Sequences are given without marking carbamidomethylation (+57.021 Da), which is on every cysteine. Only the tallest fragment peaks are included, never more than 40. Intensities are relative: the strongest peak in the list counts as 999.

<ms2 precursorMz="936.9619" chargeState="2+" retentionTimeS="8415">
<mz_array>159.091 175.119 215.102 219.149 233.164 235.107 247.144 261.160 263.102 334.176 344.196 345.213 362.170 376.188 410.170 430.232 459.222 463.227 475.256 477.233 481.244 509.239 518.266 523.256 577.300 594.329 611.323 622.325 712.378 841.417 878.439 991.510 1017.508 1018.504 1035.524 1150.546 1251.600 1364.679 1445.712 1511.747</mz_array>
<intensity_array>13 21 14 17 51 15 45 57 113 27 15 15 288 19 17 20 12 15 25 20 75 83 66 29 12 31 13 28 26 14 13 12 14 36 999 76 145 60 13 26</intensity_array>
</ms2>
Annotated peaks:
ion	m/z
y(1)	175.119
y(5)	611.323
y(6)	712.378
y(7)	841.417
y(9)	1035.524
y(9)^2+	518.266
y(10)	1150.546
y(11)	1251.600
y(12)	1364.679
y(13)	1511.747
b(2)	263.102
b(3)	362.170
b(4)	509.239
b(5)	622.325
y(9)-H2O	1017.508
y(9)-NH3	1018.504
a(2)	235.107
a(3)	334.176
a(4)	481.244
a(5)	594.329
int DV	215.102
int VF-CO	219.149
int FI-CO	233.164
int VF	247.144
int FI	261.160
int DVFI	475.256
int FITD	477.233
Sequence: FDVFITDPPETFAAFR 0.99
Modified residues: none
Molecular formula: C90H125N19O25
Calculated mass: 1871.9094 Da
Precursor mass error: -0.1 ppm
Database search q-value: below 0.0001
Source protein: N(4)-bis(aminopropyl)spermidine synthase (bpsA, A0A7C5L316)
Protein's organism: Aquifex aeolicus
Measured neutral mass: 1871.909 Da
Residues whose order the peaks leave open: F1-D2, F12-F15

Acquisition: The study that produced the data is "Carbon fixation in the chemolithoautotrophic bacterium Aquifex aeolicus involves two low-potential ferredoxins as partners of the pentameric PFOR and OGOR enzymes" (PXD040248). Sample from Aquifex aeolicus. Experimental condition: strain: VF5; material: cells; medium: SME mineral medium with H2/CO2 and thiosulfate; time: late exponential phase; extract: soluble fraction. The peptides result from digestion with trypsin. Measured on Q Exactive (HCD).